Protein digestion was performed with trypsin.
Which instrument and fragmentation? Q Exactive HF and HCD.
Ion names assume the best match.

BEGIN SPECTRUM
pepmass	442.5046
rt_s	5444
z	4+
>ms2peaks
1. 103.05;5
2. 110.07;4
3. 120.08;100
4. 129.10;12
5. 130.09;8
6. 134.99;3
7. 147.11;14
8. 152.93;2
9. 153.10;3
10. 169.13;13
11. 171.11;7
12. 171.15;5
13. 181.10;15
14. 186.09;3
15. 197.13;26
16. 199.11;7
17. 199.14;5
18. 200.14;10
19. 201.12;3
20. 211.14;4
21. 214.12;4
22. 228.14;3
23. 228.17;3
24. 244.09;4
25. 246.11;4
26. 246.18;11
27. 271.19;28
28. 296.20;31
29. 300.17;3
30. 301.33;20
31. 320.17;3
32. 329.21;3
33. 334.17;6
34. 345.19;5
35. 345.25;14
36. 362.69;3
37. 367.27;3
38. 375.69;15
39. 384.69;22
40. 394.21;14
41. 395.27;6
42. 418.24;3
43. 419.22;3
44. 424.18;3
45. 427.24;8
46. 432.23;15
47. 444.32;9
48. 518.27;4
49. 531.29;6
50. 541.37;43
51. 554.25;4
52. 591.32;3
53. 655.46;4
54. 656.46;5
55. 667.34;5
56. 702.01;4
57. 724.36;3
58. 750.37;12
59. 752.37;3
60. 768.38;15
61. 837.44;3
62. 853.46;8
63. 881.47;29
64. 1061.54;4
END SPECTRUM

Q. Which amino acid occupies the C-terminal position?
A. K (lysine).

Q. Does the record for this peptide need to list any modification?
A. None to report.

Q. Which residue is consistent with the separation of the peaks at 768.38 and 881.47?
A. Between the peaks lies a gap of 113.09, matching leucine or isoleucine (L/I), for which the residue mass is 113.08.

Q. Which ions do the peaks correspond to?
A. 147.11 is y1 +K, 246.18 is y2 +V, 345.25 is y3 +V, 444.32 is y4 +V, 541.37 is y5 +P, 271.19 is y5(2+), 554.25 is b4, 667.34 is b5 +L, 334.17 is b5(2+), 768.38 is b6 +T, 384.69 is b6(2+), 881.47 is b7 +L, 129.10 is y1-H2O, 130.09 is y1-NH3, 228.17 is y2-H2O, 750.37 is b6-H2O, 375.69 is b6-H2O(2+), 432.23 is b7-H2O(2+), 531.29 is b9-H2O(2+), 169.13 is internal PV-CO, 171.11 is internal PT-CO, 171.15 is internal VV-CO, 181.10 is internal PT-H2O, 197.13 is internal PV, 199.11 is internal PT, 199.14 is internal VV, 211.14 is internal LP, 296.20 is internal PVV, 395.27 is internal PVVV, 110.07 is imm(H), 120.08 is imm(F)

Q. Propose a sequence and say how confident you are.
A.
1. HREMLTLPTFPVVVK - 0.99

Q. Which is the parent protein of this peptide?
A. Synapsin-2 (Syn2, Q64332), residues 256 to 270.

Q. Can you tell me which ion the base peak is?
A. m/z 120.08 is imm(F): the immonium ion of phenylalanine.

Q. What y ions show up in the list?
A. y1, y2, y3, y4 and y5.

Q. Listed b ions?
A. b4, b5, b6 and b7.